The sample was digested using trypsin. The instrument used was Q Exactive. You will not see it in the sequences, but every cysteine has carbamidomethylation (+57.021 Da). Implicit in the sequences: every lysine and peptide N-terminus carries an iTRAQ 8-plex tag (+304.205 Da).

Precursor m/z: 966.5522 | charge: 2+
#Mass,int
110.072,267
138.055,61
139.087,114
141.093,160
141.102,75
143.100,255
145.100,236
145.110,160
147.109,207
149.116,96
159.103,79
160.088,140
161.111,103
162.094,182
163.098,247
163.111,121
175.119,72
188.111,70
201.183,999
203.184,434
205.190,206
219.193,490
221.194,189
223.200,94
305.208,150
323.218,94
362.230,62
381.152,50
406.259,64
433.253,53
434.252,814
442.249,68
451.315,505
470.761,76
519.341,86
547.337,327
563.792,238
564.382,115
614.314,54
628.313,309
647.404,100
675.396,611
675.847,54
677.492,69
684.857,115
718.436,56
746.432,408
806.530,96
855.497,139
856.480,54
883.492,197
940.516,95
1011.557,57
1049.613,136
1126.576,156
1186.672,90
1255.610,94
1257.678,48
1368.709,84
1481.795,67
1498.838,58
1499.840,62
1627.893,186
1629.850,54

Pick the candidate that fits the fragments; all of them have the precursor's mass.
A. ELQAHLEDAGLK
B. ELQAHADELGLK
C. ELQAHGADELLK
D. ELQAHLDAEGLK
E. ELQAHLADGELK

It is C, ELQAHGADELLK.

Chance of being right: 99%
Fragment annotation:
mz,ion
451.315,y1 +K
677.492,y3 +LL
806.530,y4 +E
1049.613,y7 +GAD
1186.672,y8 +H
1498.838,y11 +LQA
434.252,b1 +E
547.337,b2 +L
675.396,b3 +Q
746.432,b4 +A
883.492,b5 +H
940.516,b6 +G
470.761,b6^2
1011.557,b7 +A
1126.576,b8 +D
563.792,b8^2
1255.610,b9 +E
628.313,b9^2
1368.709,b10 +L
684.857,b10^2
1481.795,b11 +L
675.847,b10-H2O^2
406.259,a1
519.341,a2
647.404,a3
718.436,a4
855.497,a5
381.152,int. HGAD
110.072,immonium H
1499.840,y11+i